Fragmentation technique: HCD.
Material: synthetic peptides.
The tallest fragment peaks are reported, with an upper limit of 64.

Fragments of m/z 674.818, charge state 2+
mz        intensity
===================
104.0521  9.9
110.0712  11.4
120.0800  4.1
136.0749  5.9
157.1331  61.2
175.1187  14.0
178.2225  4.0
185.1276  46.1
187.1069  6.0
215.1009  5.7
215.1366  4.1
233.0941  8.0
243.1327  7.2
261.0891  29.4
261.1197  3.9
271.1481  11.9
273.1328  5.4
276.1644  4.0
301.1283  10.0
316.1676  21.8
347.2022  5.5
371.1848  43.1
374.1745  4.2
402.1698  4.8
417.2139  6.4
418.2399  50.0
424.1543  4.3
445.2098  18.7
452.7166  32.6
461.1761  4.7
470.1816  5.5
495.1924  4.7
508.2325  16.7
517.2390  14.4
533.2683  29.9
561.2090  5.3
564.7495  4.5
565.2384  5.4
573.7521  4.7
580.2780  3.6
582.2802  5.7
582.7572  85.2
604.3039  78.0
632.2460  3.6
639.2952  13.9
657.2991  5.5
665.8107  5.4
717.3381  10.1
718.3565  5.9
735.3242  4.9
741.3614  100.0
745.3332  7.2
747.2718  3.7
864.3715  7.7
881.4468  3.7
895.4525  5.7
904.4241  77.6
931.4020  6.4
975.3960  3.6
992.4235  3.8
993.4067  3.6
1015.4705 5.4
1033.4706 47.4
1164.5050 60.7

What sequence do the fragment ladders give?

Precursor record: m/z 674.818 | charge 2+ | neutral mass 1347.621 Da.

Reading the y ions from the C-terminus, with water plus a proton (19.018) as the start:
y1 175.1187: +156.1009 = R
y2 276.1644: +101.0457 = T
y3 347.2022: +71.0378 = A
y4 418.2399: +71.0377 = A
y5 533.2683: +115.0284 = D
y6 604.3039: +71.0356 = A
y7 741.3614: +137.0575 = H
y8 904.4241: +163.0627 = Y
y9 1033.4706: +129.0465 = E
y10 1164.5050: +131.0344 = M
From the final y ion to the full peptide (MH+): 184.12 = a gap that may be A + L/I (this step gives no order)

Start at 1.007 (a proton) and follow the b series from the N-terminus:
b2 185.1276: +184.1203 = a gap that may be A + L/I (this step gives no order)
b3 316.1676: +131.0400 = M
b4 445.2098: +129.0422 = E
b6 745.3332: +300.1234 = a gap that may be H + Y, or N + W (this step gives no order)
b? 931.4020: +186.0688 = a gap that may be W, or A + D, or E + G (this step gives no order)

From these steps alone: <184.1203>MEYHADAATR.

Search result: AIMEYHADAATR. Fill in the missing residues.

Gap 184.1203 -> AI (184.121)
The peptide's calculated mass is 1347.624 Da.

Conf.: very high
Ions assigned:
y1	175.1187
y2	276.1644
y3	347.2022
y4	418.2399
y5	533.2683
y6	604.3039
y7	741.3614
y7++	371.1848
y8	904.4241
y8++	452.7166
y9	1033.4706
y9++	517.2390
y10	1164.5050
y10++	582.7572
y11++	639.2952
b2	185.1276
b3	316.1676
b4	445.2098
b6	745.3332
b8	931.4020
y9-H2O++	508.2325
y10-H2O++	573.7521
a2	157.1331
a4	417.2139
a6	717.3381
p-H2O++	665.8107
ME-CO internal	233.0941
ME internal	261.0891
YH-CO internal	273.1328
YH internal	301.1283
IME internal	374.1745
MEY internal	424.1543
MEYH internal	561.2090
imm. M	104.0521
imm. H	110.0712
imm. Y	136.0749